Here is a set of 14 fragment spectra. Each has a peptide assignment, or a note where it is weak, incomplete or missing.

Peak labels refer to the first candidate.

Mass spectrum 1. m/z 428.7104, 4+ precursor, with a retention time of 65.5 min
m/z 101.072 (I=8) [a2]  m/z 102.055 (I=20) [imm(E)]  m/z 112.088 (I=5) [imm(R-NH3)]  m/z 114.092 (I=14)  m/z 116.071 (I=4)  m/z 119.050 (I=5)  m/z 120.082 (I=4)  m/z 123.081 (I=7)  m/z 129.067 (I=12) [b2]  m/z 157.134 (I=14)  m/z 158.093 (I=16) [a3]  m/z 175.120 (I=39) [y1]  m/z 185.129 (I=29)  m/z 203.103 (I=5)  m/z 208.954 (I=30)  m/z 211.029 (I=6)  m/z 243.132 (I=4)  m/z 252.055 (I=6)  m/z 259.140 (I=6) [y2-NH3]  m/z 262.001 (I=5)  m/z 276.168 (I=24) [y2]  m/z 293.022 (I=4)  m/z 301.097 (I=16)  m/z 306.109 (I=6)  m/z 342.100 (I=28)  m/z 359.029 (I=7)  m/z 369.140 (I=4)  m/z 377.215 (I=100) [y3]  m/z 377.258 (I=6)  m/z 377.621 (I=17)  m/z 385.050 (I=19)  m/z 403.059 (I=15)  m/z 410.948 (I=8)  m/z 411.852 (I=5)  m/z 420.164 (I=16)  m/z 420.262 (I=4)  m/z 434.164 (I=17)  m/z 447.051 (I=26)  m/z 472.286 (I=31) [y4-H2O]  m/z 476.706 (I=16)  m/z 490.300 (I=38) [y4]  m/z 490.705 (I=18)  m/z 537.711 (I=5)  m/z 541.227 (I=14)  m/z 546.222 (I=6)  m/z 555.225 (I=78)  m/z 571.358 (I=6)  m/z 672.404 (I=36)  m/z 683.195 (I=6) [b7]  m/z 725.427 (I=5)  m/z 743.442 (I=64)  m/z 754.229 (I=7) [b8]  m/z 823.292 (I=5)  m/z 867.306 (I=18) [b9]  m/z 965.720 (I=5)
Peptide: GAGTNEDALIEILTTR with a calcium ion in place of two protons (+37.947 Da) (unlocalised) (prob. 90%)
Measured neutral mass: 1710.812 Da

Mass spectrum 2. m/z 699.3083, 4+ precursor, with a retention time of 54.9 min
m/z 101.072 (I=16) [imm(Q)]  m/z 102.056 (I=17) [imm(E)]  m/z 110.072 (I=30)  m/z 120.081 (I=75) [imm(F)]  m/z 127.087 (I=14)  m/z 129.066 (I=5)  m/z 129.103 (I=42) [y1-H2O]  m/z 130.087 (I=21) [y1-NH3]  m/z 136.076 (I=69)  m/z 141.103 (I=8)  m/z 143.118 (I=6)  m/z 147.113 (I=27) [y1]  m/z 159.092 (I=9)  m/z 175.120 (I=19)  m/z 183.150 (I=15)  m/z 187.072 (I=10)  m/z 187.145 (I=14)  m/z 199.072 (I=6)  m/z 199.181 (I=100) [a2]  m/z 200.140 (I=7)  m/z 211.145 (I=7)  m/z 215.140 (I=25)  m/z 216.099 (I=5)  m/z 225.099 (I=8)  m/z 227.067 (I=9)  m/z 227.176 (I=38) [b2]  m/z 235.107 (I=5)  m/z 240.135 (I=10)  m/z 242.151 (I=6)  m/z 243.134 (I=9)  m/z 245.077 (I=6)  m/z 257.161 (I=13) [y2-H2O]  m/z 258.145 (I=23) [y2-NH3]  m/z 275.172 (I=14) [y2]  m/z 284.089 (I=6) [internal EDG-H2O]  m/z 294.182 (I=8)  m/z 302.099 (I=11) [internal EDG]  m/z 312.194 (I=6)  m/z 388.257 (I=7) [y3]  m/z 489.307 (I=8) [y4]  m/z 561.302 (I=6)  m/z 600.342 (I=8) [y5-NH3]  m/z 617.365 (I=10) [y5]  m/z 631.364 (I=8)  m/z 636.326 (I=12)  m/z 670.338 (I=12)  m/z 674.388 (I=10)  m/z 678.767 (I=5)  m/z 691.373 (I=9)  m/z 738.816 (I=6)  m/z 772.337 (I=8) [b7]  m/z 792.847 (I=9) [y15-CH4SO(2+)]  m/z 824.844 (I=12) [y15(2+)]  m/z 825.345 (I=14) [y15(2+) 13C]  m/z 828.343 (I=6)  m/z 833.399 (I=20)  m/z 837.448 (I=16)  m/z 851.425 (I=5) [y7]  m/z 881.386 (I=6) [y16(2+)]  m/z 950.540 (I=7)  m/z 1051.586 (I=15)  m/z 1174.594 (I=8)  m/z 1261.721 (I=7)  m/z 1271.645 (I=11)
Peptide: LLEDGEDFNLGDALDSSNSM(ox)QTIQK + a calcium ion in place of two protons (+37.947 Da) (site open) (prob. 40%)
Measured neutral mass: 2793.204 Da

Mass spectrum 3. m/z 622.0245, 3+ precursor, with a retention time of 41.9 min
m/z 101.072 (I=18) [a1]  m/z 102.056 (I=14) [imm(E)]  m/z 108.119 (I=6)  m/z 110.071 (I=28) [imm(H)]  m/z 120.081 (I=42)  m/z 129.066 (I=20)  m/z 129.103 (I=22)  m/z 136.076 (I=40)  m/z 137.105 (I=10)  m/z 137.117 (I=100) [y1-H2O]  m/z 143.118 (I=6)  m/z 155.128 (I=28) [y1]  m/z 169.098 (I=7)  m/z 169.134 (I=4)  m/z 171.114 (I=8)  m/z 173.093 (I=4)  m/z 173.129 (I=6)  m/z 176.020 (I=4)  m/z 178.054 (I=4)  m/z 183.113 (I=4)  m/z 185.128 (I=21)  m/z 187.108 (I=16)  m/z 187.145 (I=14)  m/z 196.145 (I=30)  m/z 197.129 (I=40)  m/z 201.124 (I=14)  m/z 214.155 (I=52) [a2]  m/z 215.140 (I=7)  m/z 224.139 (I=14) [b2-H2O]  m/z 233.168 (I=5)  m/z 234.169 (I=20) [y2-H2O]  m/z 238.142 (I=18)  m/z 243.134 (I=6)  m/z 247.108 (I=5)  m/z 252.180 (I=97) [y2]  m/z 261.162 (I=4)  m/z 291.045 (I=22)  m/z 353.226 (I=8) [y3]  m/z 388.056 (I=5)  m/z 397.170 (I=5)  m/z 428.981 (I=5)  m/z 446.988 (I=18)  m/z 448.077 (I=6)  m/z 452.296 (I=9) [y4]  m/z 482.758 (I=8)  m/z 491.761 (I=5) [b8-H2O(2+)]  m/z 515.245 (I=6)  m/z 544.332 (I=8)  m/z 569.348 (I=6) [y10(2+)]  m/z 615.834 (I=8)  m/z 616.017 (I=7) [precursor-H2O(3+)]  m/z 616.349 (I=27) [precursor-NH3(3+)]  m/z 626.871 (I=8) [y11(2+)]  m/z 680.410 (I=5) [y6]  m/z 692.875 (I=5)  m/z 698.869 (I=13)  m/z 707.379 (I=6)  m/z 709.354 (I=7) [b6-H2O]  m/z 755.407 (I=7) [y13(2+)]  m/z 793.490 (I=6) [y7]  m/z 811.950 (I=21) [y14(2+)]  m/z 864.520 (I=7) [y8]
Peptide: QIIEQDK(+8)HALLDVTPK(+8) (prob. 99%)
Cleavages seen: 11 of 15; Measured neutral mass: 1863.052 Da; Residues the ladder does not order: Q1-I2, E4-Q5, K7-H8, L11-D12

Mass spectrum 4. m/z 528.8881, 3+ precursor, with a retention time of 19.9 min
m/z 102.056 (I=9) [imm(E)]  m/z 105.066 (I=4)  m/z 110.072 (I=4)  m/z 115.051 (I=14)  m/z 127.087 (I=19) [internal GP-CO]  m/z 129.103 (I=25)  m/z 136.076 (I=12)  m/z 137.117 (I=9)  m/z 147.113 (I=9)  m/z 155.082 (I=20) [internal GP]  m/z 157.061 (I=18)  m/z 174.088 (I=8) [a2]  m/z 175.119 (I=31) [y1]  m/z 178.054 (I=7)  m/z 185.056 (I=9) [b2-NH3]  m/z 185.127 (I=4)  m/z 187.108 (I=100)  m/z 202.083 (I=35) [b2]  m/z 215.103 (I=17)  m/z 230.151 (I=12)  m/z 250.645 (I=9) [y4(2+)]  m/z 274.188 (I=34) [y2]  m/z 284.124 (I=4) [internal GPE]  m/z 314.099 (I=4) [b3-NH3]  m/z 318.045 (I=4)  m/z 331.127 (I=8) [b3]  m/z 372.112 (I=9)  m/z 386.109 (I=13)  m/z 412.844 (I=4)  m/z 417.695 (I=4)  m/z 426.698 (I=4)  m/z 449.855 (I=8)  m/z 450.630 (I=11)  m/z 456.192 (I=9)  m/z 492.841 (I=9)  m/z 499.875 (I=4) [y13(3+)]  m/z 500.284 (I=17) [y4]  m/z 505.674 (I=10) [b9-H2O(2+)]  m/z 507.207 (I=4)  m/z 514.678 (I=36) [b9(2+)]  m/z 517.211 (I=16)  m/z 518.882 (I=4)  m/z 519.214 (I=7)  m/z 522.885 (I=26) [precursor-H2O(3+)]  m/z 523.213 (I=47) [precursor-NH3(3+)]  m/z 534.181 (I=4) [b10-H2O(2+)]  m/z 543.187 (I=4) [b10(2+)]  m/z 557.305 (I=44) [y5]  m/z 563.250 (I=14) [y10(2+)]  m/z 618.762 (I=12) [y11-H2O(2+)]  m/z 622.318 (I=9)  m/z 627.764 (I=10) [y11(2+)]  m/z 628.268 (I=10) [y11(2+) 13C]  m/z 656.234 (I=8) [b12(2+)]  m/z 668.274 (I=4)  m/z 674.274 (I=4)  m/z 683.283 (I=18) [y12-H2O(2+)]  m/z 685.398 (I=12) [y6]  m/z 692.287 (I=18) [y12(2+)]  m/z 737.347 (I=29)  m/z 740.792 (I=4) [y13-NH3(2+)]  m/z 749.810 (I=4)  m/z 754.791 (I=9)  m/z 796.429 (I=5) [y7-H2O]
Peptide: SNEEGSEEKGPEVR and a calcium ion in place of two protons (+37.947 Da), position not fixed by the fragments (prob. 90%)
Measured neutral mass: 1583.642 Da

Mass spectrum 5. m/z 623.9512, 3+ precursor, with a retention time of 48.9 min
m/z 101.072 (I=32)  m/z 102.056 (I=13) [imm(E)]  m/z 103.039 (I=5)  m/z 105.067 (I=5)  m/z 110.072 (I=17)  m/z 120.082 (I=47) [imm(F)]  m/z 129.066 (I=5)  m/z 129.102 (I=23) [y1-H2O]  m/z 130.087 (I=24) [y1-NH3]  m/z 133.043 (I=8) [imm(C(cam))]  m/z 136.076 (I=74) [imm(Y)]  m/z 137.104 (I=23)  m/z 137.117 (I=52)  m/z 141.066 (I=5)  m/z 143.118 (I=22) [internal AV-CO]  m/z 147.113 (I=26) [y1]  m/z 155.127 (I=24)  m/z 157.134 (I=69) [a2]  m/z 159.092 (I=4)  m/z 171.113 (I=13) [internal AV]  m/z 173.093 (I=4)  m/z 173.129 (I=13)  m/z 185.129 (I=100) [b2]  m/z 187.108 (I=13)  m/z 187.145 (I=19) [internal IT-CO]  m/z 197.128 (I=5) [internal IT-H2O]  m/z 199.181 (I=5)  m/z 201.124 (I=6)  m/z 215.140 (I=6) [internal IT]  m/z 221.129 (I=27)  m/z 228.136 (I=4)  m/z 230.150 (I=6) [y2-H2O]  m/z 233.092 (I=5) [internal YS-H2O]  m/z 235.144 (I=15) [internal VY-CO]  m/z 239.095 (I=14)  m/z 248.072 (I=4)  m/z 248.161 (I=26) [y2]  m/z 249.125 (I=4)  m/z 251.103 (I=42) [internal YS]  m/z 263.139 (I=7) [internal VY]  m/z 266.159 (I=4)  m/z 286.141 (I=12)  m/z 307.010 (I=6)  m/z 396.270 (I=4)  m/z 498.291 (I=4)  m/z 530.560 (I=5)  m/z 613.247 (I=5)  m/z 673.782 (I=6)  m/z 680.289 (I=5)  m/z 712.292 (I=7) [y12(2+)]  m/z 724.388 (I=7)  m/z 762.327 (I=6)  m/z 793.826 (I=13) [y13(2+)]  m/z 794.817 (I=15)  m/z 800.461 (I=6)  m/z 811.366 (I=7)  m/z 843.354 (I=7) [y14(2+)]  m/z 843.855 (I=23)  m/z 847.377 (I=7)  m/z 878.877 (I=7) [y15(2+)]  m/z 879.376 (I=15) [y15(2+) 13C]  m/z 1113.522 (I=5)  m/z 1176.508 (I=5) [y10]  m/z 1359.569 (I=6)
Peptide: IAVYSC(cam)PFDGM(ox)ITETK with a sodium ion in place of a proton (+21.982 Da); the site is not settled (prob. 40%)
Measured neutral mass: 1868.832 Da

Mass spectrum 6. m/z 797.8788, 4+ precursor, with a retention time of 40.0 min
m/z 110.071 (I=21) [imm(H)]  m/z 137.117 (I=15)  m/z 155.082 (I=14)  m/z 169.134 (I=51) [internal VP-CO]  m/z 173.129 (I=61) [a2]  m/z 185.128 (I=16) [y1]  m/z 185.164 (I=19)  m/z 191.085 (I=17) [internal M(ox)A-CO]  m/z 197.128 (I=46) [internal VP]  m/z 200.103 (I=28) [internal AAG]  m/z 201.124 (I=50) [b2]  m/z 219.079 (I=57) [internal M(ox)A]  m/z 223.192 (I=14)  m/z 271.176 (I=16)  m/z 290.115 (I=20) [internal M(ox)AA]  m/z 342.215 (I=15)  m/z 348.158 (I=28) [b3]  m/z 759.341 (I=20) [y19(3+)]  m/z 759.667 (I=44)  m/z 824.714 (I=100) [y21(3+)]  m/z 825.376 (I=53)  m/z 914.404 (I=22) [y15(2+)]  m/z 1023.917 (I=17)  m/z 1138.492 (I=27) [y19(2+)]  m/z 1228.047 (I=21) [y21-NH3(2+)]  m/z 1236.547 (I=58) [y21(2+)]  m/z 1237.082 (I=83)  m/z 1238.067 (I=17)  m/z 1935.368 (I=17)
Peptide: SIM(ox)AAAGVPVVEGYHGEDQSDQC(cam)LK(+8)EHAR(+10) (prob. 60%)
Measured neutral mass: 3187.486 Da

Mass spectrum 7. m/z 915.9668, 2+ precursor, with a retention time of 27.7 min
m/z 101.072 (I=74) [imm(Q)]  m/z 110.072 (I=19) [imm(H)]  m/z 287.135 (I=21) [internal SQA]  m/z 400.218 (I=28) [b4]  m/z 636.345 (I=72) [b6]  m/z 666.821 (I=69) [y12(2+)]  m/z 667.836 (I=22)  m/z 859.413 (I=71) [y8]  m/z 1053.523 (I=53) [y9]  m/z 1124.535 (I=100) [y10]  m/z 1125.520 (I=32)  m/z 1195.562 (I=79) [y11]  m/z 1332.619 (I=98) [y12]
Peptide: ISQAVHAAH(cam)AEINEAGR (prob. 30%)
Measured neutral mass: 1829.919 Da

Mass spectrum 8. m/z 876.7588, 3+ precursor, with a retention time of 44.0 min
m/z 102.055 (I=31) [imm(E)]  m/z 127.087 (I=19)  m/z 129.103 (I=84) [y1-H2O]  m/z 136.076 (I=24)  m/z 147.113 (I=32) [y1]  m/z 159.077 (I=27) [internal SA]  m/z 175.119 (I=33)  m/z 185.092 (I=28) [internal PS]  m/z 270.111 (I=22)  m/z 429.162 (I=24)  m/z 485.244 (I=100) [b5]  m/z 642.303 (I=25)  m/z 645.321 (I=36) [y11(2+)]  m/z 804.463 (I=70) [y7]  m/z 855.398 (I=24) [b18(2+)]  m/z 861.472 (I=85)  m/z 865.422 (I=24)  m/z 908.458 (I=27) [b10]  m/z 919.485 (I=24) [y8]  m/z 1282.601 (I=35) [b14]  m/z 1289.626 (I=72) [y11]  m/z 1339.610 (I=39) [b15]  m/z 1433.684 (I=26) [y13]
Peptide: AGEARPGPTAESASGPSE(cam)DPSVNFLK (prob. 35%)
Measured neutral mass: 2627.255 Da

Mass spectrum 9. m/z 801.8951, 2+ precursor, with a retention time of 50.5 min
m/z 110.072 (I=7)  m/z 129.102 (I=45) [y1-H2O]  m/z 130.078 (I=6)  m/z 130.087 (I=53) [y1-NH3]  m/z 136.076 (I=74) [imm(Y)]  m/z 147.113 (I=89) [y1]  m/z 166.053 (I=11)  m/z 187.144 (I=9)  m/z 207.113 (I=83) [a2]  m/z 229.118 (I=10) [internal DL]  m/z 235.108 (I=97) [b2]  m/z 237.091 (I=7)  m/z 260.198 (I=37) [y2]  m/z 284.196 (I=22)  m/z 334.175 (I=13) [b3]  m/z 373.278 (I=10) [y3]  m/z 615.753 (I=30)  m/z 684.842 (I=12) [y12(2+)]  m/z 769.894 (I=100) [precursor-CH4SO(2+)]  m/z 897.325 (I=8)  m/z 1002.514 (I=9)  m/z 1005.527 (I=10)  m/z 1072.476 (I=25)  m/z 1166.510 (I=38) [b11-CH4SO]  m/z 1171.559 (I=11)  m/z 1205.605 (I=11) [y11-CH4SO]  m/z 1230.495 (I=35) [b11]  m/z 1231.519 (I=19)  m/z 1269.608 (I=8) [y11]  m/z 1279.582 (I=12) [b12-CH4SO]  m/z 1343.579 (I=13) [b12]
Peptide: AYVEANQM(ox)LGDLIK with a sodium ion in place of a proton (+21.982 Da) (unlocalised) (prob. 40%)
Measured neutral mass: 1601.776 Da

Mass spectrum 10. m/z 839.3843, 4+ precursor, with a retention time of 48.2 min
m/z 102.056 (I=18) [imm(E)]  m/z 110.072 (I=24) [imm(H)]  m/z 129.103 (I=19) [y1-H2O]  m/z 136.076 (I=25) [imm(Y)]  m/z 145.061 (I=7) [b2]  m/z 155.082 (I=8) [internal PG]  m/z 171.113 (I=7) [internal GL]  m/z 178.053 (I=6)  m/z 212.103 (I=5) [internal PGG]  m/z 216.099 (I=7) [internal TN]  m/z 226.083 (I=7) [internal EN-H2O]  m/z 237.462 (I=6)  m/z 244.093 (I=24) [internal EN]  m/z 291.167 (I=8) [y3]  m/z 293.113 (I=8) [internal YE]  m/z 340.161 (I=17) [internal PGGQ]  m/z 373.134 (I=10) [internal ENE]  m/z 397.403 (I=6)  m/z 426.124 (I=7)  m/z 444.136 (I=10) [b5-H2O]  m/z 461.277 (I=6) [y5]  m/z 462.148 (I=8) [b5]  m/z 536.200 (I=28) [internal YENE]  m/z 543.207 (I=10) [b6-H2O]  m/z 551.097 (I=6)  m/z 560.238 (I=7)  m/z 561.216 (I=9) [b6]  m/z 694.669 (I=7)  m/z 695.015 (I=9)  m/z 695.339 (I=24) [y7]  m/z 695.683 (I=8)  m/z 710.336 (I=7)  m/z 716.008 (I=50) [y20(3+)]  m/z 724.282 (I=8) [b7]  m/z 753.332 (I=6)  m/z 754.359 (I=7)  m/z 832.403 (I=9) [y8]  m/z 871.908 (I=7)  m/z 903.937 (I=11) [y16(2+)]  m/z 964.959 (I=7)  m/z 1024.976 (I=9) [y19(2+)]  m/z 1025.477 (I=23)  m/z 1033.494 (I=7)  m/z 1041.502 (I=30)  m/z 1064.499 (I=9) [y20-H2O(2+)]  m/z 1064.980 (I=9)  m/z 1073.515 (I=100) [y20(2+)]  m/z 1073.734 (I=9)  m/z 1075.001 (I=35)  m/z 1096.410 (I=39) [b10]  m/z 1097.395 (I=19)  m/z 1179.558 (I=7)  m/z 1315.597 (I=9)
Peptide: SGN(deam)SDVYENEIPGGQYTNLHFQAHSM(ox)GLGSK (prob. 85%)
Cleavages seen: 12 of 30; Measured neutral mass: 3353.508 Da; Residues the ladder does not order: S1-G2, N3-D5, E8-E10, G13-Q15, Y16-A23, S25-M26, G27-L28, G29-K31

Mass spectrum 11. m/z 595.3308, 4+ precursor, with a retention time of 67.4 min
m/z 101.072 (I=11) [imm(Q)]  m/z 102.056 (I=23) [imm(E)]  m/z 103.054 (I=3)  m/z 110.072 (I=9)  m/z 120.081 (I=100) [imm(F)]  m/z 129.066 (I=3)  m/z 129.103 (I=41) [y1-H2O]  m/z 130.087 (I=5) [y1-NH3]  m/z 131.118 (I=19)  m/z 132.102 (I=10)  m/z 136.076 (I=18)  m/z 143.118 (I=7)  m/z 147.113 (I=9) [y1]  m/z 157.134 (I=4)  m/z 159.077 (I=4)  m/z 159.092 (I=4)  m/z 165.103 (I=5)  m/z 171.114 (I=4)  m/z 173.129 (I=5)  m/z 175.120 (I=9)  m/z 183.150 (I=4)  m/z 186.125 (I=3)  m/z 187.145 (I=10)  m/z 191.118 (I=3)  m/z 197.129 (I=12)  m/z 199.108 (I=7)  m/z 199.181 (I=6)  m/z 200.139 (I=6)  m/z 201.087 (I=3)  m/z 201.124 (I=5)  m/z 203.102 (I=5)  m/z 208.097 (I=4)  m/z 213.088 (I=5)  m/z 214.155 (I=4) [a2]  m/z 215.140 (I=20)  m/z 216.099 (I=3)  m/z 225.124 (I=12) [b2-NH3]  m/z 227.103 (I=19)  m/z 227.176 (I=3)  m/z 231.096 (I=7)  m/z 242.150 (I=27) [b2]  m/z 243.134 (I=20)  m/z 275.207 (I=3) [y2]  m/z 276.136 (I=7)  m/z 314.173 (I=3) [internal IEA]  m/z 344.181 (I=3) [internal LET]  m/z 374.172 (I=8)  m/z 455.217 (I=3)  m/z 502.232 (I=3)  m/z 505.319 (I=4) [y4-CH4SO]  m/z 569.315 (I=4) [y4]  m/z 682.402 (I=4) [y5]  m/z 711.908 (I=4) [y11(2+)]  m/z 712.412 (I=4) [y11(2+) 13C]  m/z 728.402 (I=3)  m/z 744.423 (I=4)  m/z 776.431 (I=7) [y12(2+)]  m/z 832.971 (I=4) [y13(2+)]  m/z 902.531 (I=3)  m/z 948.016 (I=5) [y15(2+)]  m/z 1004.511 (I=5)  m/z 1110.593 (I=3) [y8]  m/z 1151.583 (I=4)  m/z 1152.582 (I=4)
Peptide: LQLETEIEALKEE(cam)LLFM(ox)KK (prob. 35%); LQLETEIEALKE(cam)ELLFM(ox)KK (prob. 35%)
Measured neutral mass: 2377.294 Da

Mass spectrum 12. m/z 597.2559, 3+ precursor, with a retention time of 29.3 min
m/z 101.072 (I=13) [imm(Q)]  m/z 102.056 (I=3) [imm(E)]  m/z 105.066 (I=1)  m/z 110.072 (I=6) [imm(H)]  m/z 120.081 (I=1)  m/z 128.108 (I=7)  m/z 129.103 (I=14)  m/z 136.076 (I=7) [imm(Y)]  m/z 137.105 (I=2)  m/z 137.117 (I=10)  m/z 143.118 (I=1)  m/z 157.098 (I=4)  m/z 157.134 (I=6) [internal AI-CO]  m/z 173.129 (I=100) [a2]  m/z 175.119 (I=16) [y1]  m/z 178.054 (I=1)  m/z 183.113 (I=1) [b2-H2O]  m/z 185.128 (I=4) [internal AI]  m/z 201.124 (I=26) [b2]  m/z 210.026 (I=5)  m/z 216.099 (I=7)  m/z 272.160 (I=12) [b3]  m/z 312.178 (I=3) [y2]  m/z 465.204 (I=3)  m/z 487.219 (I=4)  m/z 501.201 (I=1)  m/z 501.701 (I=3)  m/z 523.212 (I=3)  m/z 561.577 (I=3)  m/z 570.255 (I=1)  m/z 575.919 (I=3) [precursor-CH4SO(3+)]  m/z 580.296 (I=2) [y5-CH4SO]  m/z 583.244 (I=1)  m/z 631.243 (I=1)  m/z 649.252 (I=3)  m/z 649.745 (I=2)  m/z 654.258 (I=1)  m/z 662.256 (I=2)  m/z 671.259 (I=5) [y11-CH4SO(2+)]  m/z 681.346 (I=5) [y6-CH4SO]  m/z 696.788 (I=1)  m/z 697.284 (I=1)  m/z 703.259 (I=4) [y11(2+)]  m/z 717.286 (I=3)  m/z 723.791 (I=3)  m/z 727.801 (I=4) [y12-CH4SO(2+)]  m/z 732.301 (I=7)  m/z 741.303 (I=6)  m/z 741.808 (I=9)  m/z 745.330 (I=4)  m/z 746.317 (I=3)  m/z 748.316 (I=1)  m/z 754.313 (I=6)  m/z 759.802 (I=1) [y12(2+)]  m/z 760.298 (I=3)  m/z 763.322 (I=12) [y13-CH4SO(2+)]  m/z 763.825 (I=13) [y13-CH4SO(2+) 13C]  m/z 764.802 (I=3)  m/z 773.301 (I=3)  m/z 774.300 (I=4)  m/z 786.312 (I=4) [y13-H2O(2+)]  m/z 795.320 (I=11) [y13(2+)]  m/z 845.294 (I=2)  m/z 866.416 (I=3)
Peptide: TVAIYSEQDTGQM(ox)HR, carrying a calcium ion in place of two protons (+37.947 Da) at an undetermined site (prob. 40%)
Measured neutral mass: 1788.746 Da

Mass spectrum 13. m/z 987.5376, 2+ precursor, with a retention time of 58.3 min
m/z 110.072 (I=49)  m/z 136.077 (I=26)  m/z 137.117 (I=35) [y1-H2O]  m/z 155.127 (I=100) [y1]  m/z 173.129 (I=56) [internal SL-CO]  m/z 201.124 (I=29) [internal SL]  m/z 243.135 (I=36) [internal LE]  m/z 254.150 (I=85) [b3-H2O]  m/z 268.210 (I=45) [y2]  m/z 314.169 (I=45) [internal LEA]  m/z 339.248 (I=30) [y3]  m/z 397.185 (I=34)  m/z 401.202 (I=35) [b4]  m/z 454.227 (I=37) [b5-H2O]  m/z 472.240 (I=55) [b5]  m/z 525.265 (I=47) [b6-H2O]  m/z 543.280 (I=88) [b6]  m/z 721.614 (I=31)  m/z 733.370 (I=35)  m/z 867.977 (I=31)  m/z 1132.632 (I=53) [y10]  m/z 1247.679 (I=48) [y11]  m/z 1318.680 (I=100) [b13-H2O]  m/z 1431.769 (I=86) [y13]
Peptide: ASLEAAIADAEQR(+10)GELAIK(+8) (prob. 90%)
Cleavages seen: 8 of 18; Measured neutral mass: 1973.061 Da; Residues the ladder does not order: A1-E4, I7-A8, A10-L16

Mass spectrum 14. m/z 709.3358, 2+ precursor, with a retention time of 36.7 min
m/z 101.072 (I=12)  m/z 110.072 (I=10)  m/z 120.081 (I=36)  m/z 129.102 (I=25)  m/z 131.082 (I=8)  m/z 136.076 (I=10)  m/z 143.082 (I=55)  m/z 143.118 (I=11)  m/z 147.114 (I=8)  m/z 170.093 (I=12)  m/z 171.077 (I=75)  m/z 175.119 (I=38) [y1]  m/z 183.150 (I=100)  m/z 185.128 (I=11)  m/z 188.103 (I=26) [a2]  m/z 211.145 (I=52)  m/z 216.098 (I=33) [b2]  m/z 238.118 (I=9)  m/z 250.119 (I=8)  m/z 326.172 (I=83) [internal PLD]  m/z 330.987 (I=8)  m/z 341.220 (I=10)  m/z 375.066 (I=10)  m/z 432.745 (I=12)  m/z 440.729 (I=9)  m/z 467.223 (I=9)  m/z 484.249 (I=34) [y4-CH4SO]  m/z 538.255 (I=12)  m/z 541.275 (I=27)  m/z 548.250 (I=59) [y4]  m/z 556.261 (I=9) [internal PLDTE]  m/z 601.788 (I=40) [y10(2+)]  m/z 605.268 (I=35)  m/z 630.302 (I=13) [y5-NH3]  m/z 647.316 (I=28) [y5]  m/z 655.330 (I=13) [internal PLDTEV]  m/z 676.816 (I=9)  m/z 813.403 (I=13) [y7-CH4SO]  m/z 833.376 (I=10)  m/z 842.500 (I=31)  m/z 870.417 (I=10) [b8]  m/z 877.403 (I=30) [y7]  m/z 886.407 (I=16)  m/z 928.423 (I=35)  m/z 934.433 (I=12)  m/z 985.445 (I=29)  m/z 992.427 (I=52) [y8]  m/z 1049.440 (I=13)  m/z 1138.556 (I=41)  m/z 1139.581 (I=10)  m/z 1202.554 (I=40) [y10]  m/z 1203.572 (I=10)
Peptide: (cam)-GTPLDTEVPM(ox)ER (prob. 70%)
Measured neutral mass: 1416.657 Da

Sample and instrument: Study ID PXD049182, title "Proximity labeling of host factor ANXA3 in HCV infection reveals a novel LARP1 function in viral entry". SILAC-labeled Huh7.5 cells, biotin labeling, streptavidin pull-down of mixed light/heavy lysates, SDS-PAGE and in-gel trypsin digestion; nanoAcquity C18 60 min gradient, Q Exactive DDA top15 HCD. Cleavage enzyme: trypsin. Note that the data were acquired on Q Exactive with HCD fragmentation.